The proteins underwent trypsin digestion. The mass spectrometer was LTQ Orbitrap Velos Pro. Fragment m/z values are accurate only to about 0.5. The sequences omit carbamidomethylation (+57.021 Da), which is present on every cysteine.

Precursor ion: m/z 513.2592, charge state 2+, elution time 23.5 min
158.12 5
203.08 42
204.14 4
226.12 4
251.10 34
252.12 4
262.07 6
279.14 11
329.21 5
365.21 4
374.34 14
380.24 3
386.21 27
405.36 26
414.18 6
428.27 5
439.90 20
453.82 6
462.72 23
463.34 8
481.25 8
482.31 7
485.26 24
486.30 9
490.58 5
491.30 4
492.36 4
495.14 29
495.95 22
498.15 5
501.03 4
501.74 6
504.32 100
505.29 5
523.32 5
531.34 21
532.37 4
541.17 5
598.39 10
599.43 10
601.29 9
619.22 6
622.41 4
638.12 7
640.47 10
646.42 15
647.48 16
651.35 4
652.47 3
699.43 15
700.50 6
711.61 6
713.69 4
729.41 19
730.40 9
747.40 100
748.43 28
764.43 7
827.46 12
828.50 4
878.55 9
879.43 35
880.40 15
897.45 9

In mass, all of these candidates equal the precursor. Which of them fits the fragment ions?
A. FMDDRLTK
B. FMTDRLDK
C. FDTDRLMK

Chosen: B (FMTDRLDK). The matched b and y ions number 6 for A, 13 for B and 5 for C.

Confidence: 99%
Fragment annotation: {"a2": 251.10, "b2": 279.14, "y6++": 374.34, "b3": 380.24, "y7++": 439.90, "b4": 495.14, "p-H2O++": 504.32, "y4": 531.34, "y4 M+1": 532.37, "y5": 646.42, "b5": 651.35, "y6-H2O": 729.41, "y6": 747.40, "y6 M+1": 748.43, "b6": 764.43, "y7": 878.55, "b7": 879.43, "b7 M+1": 880.40}